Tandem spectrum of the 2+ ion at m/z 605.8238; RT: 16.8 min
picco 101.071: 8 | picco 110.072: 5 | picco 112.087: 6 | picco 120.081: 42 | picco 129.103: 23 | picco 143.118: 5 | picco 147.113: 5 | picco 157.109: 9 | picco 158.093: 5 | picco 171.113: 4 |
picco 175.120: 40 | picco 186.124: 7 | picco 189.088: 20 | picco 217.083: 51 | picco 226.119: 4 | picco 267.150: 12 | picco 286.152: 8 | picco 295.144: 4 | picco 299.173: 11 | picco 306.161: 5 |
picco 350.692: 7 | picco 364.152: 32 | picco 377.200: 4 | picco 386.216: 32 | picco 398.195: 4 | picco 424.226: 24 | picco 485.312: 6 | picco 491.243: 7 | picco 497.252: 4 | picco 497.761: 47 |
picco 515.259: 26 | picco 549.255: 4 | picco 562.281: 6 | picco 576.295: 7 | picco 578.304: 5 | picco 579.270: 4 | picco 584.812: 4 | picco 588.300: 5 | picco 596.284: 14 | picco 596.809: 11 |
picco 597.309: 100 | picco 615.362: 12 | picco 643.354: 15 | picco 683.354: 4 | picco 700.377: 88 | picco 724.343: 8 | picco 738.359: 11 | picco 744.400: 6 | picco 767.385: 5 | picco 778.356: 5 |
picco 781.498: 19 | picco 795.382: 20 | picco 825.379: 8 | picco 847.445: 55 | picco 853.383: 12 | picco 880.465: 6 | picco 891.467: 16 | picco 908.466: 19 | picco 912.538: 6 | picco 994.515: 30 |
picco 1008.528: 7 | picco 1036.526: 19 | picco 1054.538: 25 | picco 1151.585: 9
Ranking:
1. RYFEQALQR, probability 0.99
Mods: none
Elemental formula: C54H83N17O15
Mass error: +6.3 ppm
Bonds covered: 8 of 8
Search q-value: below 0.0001
Fragment matches: 175.12: y1; 615.36: y5; 744.40: y6; 891.47: y7; 1054.54: y8; 596.28: b4; 724.34: b5; 795.38: b6; 398.20: b6^2; 908.47: b7; 1036.53: b8; 157.11: y1-H2O; 158.09: y1-NH3; 286.15: y2-NH3; 778.36: b6-NH3; 767.39: a6; 880.47: a7; 1008.53: a8; 597.31: p-NH3^2; 101.07: immonium Q; 112.09: immonium R-NH3; 120.08: immonium F

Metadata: Species listed for the study: Nitratidesulfovibrio vulgaris str. Hildenborough and Methanococcus maripaludis S2. Peptides were generated by digestion with trypsin. Instrument: Orbitrap Exploris 480, HCD.